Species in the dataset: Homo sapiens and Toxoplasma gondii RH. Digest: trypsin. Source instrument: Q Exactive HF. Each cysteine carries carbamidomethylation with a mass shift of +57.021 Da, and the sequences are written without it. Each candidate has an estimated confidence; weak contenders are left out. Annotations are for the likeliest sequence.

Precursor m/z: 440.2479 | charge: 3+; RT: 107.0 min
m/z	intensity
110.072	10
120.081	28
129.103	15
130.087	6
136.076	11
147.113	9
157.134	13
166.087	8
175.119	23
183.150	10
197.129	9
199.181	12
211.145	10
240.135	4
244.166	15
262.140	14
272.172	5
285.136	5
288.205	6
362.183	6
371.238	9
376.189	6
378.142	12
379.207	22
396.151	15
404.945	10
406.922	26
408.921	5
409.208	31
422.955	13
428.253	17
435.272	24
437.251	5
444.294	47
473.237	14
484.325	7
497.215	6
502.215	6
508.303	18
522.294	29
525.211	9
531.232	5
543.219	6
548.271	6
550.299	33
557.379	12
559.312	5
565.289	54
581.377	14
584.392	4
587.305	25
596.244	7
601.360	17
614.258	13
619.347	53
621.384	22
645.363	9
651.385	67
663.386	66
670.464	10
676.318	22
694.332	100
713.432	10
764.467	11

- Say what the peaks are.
  147.113 = y1+ +K; 262.140 = y2+ +D; 409.208 = y3+ +F; 522.294 = y4+ +L; 619.347 = y5+ +P; 587.305 = b5+; 129.103 = y1-H2O+; 130.087 = y1-NH3+; 559.312 = a5+; 120.081 = Imm-F

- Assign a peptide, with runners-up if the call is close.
  1. IKESELPLFDK	confident